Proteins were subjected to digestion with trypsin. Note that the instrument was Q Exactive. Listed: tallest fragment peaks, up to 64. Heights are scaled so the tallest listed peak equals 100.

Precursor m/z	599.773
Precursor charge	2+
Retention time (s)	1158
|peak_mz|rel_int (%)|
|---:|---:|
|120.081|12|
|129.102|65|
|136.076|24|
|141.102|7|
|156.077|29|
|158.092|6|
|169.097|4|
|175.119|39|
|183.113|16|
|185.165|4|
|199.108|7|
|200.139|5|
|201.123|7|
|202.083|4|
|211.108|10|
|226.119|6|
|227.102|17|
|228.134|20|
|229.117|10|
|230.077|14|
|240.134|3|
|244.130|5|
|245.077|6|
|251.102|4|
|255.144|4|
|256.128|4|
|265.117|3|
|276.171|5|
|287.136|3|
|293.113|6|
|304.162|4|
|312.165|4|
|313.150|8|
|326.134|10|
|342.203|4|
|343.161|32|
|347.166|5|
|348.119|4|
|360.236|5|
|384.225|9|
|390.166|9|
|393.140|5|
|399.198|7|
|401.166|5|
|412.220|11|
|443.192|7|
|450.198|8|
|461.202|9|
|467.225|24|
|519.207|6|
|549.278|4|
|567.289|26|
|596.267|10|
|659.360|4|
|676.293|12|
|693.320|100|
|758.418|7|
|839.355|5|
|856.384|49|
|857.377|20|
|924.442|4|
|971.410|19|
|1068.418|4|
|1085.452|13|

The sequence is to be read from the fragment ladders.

A precursor at m/z 599.773 with charge 2+ means a neutral mass of 1197.531 Da.

y ions, from the C-terminus, starting at water plus a proton (19.018):
y1 175.119: +156.101 = R
y2 304.162: +129.043 = E
y3 467.225: +163.063 = Y
y4 596.267: +129.042 = E
y5 693.320: +97.053 = P
y6 856.384: +163.064 = Y
y7 971.410: +115.026 = D
y8 1085.452: +114.042 = N
Remainder from the last y ion to MH+: 113.09 = L/I

In the b series, reading runs from the N-terminus and begins at a proton (1.007):
b2 228.134: +227.127 = a gap, perhaps A + R, or L/I + N, or Q + V
b3 343.161: +115.027 = D

Matched peptide: INDYPEYER. Calculated mass: 1197.530 Da. Caveat: nothing in these steps tells L from I.

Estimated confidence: almost certain
Ions assigned:
- y5, 693.32
- y6, 856.38
- y1, 175.12
- b3, 343.16
- Y immonium, 136.08
- y3, 467.23
- b2, 228.13
- y7, 971.41
- int PE, 227.10
- int ND, 230.08
- y8, 1085.45
- y5-17, 676.29
- b2-17, 211.11
- y4, 596.27
- b3-17, 326.13
- int YPE, 390.17
- y3-17, 450.20
- int PE-28, 199.11
- int EY, 293.11
- y1-17, 158.09
- int PEYE, 519.21
- a2, 200.14
- int NDY, 393.14
- y5^2+, 347.17
- y6-17, 839.36
- y2, 304.16
- int ND-28, 202.08
- y8-17, 1068.42
- int EY-28, 265.12
- y2-17, 287.14